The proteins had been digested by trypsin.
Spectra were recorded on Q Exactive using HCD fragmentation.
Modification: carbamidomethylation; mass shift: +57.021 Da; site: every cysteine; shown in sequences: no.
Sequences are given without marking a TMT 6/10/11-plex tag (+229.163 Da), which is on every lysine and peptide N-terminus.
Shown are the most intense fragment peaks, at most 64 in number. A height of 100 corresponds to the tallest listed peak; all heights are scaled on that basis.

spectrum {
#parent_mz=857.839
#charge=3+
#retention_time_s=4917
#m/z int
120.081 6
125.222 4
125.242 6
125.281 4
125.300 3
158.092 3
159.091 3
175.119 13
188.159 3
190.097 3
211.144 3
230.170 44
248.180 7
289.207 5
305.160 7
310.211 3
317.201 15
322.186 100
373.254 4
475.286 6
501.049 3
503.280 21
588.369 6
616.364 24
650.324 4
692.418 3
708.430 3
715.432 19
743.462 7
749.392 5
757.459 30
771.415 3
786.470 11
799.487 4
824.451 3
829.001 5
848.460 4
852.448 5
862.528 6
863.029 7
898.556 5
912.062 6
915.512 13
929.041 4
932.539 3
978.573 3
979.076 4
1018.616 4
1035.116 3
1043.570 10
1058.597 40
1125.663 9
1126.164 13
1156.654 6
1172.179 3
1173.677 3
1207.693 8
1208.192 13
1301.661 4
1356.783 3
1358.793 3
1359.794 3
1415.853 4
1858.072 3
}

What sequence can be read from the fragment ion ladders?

Neutral precursor mass: 2570.495 Da, from m/z 857.839 at charge 3+.

y ladder as read from the C-terminus, with water plus a proton (19.018) as the base:
y1 175.119: +156.101 = R
y2 322.186: +147.067 = F
y? 650.324: +328.138 = an unread stretch
y? 749.392: +99.068 = V
y? 848.460: +99.068 = V
y? 1058.597: +210.137 = maybe L/I + P; order not shown
y? 1415.853: +357.256 = K(+229.16)
Whole peptide (MH+) minus the last y ion: 1155.65 = an unread stretch

The b series goes from the N-terminus, and its starting value is a proton (1.007):
b1 317.201: +316.194 = S with the terminal +229.16
b2 503.280: +186.079 = W
b3 616.364: +113.084 = L/I
b4 715.432: +99.068 = V
b5 786.470: +71.038 = A
b6 915.512: +129.042 = E
b7 1043.570: +128.058 = Q
b8 1156.654: +113.084 = L/I

From these steps alone: SWLVAEQLK<210.137>VV<328.138>FR. L stands for leucine or isoleucine, which have the same mass.

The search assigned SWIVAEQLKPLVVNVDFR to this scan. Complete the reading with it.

The gap of 210.137 is PL, calculated 210.137.
The gap of 328.138 is NVD, calculated 328.138.
Calculated mass 2570.499 Da; observed 2570.495 Da.

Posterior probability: 99%
Peak annotations: imm(F) at 120.081 | y(1)-17 at 158.092 | imm(W) at 159.091 | y(1) at 175.119 | int PL at 211.144 | cleaved tag at 230.170 | a(1) at 289.207 | y(2)-17 at 305.160 | int PLV at 310.211 | b(1) at 317.201 | y(2) at 322.186 | a(2) at 475.286 | b(2) at 503.280 | a(3) at 588.369 | b(3) at 616.364 | y(5) at 650.324 | y(10)^2 at 708.430 | b(4) at 715.432 | y(6) at 749.392 | b(9)^2 at 757.459 | b(5) at 786.470 | y(12)^2 at 829.001 | y(7) at 848.460 | b(11)^2 at 862.528 | b(11)^2 13C at 863.029 | b(12)^2 at 912.062 | b(6) at 915.512 | y(14)^2 at 929.041 | y(15)^2 at 978.573 | y(15)^2 13C at 979.076 | b(14)^2 at 1018.616 | y(16)^2 at 1035.116 | b(7) at 1043.570 | y(9) at 1058.597 | b(16)^2 at 1125.663 | b(16)^2 13C at 1126.164 | b(8) at 1156.654 | y(10) at 1415.853